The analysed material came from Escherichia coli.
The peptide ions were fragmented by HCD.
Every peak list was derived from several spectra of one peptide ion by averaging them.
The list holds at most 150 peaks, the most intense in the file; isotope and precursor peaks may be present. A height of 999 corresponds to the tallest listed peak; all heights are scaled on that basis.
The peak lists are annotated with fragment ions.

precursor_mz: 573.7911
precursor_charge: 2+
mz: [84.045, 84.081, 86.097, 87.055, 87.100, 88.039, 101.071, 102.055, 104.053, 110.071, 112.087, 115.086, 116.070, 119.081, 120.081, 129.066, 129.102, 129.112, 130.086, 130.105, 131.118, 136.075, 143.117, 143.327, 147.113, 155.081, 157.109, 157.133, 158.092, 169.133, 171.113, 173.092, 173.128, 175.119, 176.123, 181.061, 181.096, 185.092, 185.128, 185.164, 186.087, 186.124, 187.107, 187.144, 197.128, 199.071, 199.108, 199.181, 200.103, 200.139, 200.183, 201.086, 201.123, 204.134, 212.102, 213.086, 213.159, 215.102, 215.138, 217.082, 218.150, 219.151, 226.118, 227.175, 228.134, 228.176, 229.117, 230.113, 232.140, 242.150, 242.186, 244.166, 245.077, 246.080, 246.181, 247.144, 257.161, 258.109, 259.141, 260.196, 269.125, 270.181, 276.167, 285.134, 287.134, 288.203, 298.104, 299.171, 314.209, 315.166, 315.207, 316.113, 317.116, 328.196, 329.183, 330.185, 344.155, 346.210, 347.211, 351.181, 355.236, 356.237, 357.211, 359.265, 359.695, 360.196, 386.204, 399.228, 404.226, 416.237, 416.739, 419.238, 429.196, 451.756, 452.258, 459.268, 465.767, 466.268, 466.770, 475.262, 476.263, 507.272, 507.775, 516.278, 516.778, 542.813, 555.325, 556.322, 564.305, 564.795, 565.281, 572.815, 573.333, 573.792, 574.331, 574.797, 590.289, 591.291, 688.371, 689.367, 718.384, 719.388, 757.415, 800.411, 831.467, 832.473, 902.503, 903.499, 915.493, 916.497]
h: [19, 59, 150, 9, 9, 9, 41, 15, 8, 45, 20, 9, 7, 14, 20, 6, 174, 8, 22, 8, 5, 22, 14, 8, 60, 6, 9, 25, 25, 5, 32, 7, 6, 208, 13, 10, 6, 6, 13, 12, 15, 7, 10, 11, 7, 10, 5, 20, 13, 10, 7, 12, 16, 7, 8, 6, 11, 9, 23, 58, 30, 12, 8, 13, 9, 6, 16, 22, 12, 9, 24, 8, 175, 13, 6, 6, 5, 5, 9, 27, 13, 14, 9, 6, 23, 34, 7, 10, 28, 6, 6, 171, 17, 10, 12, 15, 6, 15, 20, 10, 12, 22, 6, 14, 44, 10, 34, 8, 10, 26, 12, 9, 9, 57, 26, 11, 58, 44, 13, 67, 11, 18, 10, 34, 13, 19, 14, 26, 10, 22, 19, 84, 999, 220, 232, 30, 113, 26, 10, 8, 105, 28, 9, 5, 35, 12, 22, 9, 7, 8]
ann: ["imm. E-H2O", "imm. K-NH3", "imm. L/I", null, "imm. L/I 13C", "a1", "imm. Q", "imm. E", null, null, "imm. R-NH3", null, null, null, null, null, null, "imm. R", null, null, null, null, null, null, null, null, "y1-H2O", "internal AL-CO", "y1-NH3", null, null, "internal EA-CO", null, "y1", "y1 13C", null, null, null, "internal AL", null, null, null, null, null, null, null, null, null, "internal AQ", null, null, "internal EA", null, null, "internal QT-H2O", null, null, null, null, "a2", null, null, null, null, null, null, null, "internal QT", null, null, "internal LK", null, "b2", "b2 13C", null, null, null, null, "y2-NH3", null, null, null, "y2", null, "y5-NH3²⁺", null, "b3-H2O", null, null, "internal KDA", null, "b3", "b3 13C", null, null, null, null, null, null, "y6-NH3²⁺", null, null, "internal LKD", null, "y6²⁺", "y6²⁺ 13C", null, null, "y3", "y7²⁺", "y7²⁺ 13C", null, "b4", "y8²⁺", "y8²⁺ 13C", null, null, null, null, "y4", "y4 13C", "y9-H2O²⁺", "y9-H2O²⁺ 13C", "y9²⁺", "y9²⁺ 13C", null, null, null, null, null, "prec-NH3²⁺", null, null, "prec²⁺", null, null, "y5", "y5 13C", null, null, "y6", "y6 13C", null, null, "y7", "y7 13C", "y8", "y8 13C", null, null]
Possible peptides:
1. DEALKDAQTR (0.99)
Mods: none
Elemental formula: C46H79N15O19
Explained intensity: 44%
Bonds covered: 9 of 9
Source protein: Maltose/maltodextrin-binding periplasmic protein (malE, P0AEX9)
Residues whose order the peaks leave open: none